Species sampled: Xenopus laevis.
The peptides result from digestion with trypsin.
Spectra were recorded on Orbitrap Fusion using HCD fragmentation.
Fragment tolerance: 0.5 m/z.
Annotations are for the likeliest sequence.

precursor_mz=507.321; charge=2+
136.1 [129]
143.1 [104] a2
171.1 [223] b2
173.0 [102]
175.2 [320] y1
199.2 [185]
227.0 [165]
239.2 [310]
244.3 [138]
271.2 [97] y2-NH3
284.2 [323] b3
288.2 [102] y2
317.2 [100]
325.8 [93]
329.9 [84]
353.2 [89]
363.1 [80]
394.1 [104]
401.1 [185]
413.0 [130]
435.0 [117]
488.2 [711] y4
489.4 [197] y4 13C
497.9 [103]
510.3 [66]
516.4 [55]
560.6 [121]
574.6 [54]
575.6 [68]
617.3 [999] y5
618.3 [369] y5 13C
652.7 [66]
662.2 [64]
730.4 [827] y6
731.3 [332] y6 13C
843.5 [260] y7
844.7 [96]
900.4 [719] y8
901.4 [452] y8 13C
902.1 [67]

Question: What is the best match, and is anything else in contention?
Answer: LGLLESLLR
Chance of being right: 99%
Other possibilities: none close

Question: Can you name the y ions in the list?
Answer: y1, y2, y4, y5, y6, y7 and y8.

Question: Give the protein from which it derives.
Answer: THO complex subunit 2 (thoc2.S, A0A1L8F2J0), residues 343 to 351; number of other genes with the same peptide: 2.

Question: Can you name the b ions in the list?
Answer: b2 and b3.